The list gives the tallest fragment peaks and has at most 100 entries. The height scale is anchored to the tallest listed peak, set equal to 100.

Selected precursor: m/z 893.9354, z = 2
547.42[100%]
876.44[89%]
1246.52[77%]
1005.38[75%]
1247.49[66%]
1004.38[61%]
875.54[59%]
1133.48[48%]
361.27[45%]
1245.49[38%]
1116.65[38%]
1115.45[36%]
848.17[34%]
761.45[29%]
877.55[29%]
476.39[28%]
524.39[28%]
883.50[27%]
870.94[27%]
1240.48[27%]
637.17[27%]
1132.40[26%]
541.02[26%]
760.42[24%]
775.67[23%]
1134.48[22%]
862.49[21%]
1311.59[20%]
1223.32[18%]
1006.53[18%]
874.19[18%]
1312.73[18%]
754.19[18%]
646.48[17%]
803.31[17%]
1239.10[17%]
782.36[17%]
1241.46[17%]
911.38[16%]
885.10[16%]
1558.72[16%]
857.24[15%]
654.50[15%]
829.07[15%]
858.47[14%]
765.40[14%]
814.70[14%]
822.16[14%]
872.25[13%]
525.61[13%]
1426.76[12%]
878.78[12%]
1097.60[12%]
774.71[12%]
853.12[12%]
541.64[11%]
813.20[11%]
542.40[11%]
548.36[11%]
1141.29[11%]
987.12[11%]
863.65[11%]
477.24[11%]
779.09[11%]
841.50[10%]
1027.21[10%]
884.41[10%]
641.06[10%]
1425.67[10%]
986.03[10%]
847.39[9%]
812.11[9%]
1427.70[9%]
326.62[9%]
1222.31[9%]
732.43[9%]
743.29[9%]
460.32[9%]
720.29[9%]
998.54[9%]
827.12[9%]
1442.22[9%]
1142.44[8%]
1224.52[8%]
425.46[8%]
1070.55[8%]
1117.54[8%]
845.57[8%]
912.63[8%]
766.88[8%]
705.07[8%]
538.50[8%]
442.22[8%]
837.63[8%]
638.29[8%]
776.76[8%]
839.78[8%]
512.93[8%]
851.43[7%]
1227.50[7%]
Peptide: LVDNVLQEDN[Deamidated]VADGER
Assignment confidence: 55%
Competing matches: LVDNVLQ[Deamidated]EDNVADGER 25%
Observed mass: 1785.856 Da
Annotation, assuming the first:
  361.27 y3
  442.22 b4
  476.39 y4
  477.24 y4 M+1
  524.39 b5-NH3
  547.42 y5
  548.36 y5 M+1
  646.48 y6
  654.50 b6
  761.45 y7
  765.40 b7-NH3
  782.36 b7
  837.63 y15^2
  876.44 y8
  877.55 y8 M+1
  885.10 p-H2O^2
  911.38 b8
  1005.38 y9
  1006.53 y9 M+1
  1133.48 y10
  1134.48 y10 M+1
  1240.48 b11
  1241.46 b11 M+1
  1246.52 y11
  1247.49 y11 M+1
  1311.59 b12
  1312.73 b12 M+1
  1426.76 b13
  1427.70 b13 M+1

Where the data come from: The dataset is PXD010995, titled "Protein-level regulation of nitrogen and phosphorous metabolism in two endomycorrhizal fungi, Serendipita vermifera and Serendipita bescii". Taxonomy: Serendipita vermifera MAFF 305830. The study characterises how two endomycorrhizal Serendipitaceae fungi, Serendipita vermifera and Serendipita bescii, respond at the protein level to nitrogen or phosphorus starvation in vitro. Each fungus was grown in control, nitrogen-starved and phosphorus-starved conditions in biological triplicate, and the culture supernatant proteome was profiled, mostly with duplicate injections. Recorded for this sample: method: 2D LC-MS/MS, LTQ Orbitrap. Proteolytic enzyme: trypsin. The fragment scans are low resolution (about ±0.5 m/z).